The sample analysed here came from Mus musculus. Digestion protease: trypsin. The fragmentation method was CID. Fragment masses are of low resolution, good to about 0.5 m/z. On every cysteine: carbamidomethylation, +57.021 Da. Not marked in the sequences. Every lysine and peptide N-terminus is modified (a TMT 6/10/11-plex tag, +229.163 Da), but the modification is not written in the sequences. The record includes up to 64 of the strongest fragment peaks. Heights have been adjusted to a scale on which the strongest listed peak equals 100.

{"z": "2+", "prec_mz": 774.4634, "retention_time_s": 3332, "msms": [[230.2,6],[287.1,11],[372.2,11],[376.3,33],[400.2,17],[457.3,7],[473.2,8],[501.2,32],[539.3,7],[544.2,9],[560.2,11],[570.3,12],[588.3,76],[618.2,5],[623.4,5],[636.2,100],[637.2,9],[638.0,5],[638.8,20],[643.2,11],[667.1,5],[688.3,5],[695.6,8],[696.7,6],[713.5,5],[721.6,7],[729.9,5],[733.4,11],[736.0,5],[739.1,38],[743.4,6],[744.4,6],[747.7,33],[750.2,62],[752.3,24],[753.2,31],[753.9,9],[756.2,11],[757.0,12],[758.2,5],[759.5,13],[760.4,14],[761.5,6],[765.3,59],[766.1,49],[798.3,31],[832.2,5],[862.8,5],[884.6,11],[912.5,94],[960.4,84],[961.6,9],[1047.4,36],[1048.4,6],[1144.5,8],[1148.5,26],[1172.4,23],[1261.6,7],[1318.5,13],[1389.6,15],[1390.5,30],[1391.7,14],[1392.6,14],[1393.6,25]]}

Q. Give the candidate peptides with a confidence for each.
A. GLTSPINPYK
Confidence: 99%

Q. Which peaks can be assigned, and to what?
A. {"y1": 376.3, "y2": 539.3, "y3": 636.2, "y4": 750.2, "y6": 960.4, "y7": 1047.4, "y8": 1148.5, "y9": 1261.6, "b1": 287.1, "b2": 400.2, "b3": 501.2, "b4": 588.3, "b6": 798.3, "b7": 912.5, "b9": 1172.4, "y3-H2O": 618.2, "b4-H2O": 570.3, "b5-H2O": 667.1, "a2": 372.2, "a3": 473.2, "a4": 560.2, "a9": 1144.5, "p-H2O^2+": 765.3, "y3 13C": 637.2, "y6 13C": 961.6, "y7 13C": 1048.4}

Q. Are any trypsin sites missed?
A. None.